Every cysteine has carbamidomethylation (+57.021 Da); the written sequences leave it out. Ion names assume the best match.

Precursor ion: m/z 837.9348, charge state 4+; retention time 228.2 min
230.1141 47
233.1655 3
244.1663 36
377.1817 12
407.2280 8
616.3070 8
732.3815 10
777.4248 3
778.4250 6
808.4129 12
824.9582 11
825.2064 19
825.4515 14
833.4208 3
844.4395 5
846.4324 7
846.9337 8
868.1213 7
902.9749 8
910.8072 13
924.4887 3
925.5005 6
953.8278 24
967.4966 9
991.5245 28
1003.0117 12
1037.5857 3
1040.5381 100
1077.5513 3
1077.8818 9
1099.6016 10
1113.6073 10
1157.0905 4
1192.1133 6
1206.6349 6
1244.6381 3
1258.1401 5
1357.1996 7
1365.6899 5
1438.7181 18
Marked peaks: y26³⁺ at 1040.54 | b2 at 230.11 | y2 at 244.17 | y25³⁺ at 991.52 | y24³⁺ at 953.83 | y23³⁺ at 910.81 | b3 at 377.18 | y7 at 808.41 | y17²⁺ at 1003.01 | b19²⁺ at 1113.61 | y12²⁺ at 732.38 | y16²⁺ at 967.50 | y15²⁺ at 902.97 | y14²⁺ iso1 at 846.93 | y3 at 407.23 | b10²⁺ at 616.31 | y22³⁺ at 868.12 | y23-NH3²⁺ at 1357.20 | y14²⁺ at 846.43 | b20²⁺ at 1206.63 | y23²⁺ at 1365.69 | y21³⁺ at 844.44 | p-H2O⁴⁺ at 833.42
Candidate sequences:
1. TQFLEQAQRELAELLDRALWEAMQAYPK, probability 0.99
Modifications: none
Formula: C150H234N40O45S
Theoretical neutral mass: 3347.6972 Da
Intensity explained: 75%
Cleavages seen: 17 of 27
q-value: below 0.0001
Protein: Sterol O-acyltransferase 2 (Soat2, O88908)
Residues: 49-76
Taxon: Mus musculus
Neutral mass: 3347.710 Da
Order not fixed by the main ion series: T1-Q2, Q8-E10, L15-D16, R17-L19, A22-A25, P27-K28

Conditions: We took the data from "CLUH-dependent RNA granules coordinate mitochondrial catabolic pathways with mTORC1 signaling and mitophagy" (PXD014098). Derived from Mus musculus. Recorded for this sample: material: primary hepatocytes; genotype: liver-specific Cluh knockout. The peptides come from proteins digested with trypsin. Spectra were acquired by HCD fragmentation; the instrument was Q Exactive.